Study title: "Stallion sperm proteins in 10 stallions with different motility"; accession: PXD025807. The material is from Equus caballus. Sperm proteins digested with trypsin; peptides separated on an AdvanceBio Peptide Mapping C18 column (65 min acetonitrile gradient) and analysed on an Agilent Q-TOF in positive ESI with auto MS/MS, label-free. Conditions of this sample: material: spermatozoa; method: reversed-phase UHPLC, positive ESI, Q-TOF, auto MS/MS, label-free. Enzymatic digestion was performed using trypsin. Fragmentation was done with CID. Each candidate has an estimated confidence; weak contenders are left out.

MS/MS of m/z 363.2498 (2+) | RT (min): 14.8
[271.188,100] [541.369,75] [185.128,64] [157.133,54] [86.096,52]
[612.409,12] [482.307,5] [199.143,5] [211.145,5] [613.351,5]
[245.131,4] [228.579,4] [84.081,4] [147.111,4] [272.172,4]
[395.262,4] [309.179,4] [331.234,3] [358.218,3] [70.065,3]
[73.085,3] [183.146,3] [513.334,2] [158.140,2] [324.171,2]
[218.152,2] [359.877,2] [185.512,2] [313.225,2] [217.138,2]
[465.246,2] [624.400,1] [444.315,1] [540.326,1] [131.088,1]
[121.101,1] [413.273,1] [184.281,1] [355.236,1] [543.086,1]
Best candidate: LAPIIAK
Match confidence: 0.50
Alternatives: LAPLLAK (confidence 0.50)
Annotation for the first candidate: 147.11 y1, 218.15 y2, 331.23 y3, 444.32 y4, 541.37 y5, 271.19 y5 2+, 612.41 y6, 185.13 b2, 395.26 b4, 313.23 y3-H2O, 157.13 a2, 211.15 internal PI, 70.07 imm(P), 84.08 imm(K-NH3), 86.10 imm(L/I)